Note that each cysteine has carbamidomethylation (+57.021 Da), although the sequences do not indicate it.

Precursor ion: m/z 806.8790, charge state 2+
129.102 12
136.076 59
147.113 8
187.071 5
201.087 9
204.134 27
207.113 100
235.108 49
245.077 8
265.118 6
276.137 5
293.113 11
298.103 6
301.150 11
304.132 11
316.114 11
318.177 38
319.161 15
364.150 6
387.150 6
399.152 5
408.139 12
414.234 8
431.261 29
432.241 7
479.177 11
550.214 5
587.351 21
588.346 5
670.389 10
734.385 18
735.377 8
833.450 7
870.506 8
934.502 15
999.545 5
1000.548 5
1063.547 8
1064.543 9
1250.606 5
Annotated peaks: 207.113 = a2 | 136.076 = Y immonium | 235.108 = b2 | 318.177 = y3 | 431.261 = y4 | 204.134 = y2 | 587.351 = y6 | 734.385 = y7 | 934.502 = y9 | 408.139 = int. YED | 129.102 = y1-H2O | 479.177 = b4 | 293.113 = int. YE | 316.114 = int. EDA | 301.150 = y3-NH3 | 304.132 = int. VM[Oxidation]G | 670.389 = y7-CH4SO | 201.087 = int. AE | 1064.543 = y10 13C | 147.113 = y1 | 414.234 = y4-NH3 | 245.077 = int. ED | 1063.547 = y10 | 870.506 = y9-CH4SO | 833.450 = y8 | 265.118 = int. YE-CO | 364.150 = b3 | 298.103 = int. EDA-H2O | 550.214 = b5 | 1000.548 = y10-CH4SO 13C | 999.545 = y10-CH4SO | 187.071 = int. DA
Sequence: AYEDAETVM[Oxidation]GVINGK
Conf.: confident, 99%
Other possibilities: n/a
Modified residues: oxidation on M9
Molecular formula: C68H109N17O26S
Error: -1.0 ppm
Bond coverage: 12 of 14
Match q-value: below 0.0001
Species: Aliivibrio salmonicida
Precursor neutral mass: 1611.743 Da

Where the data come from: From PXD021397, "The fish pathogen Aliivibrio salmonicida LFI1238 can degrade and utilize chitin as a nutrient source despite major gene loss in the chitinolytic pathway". The biological source of the sample is Aliivibrio salmonicida LFI1238. The digest was prepared with trypsin. Instrument: Q Exactive, HCD.